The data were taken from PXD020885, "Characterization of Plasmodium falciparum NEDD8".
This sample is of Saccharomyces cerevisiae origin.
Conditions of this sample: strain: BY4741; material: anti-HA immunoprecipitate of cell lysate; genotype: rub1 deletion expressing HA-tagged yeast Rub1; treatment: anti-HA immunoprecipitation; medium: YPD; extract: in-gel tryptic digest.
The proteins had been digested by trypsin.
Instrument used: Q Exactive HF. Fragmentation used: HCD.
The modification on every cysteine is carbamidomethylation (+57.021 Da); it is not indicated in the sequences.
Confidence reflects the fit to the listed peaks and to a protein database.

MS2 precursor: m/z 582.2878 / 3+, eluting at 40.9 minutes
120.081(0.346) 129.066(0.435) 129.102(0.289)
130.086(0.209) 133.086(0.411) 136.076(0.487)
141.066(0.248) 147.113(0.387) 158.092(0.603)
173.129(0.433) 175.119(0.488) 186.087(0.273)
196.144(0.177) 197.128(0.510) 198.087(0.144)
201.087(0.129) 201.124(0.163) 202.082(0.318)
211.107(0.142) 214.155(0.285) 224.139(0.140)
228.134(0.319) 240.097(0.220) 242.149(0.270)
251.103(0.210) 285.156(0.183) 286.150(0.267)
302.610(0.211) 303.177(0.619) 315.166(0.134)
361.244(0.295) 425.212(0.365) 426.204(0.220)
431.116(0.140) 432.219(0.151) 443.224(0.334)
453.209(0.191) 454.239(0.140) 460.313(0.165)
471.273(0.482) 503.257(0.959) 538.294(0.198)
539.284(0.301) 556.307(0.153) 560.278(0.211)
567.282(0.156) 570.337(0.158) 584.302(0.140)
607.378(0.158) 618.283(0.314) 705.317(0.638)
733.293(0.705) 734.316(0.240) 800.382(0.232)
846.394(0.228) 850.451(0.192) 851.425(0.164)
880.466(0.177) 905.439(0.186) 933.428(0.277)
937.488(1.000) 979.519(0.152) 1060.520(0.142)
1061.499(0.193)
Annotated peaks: no ion series assigned
Candidate: unknown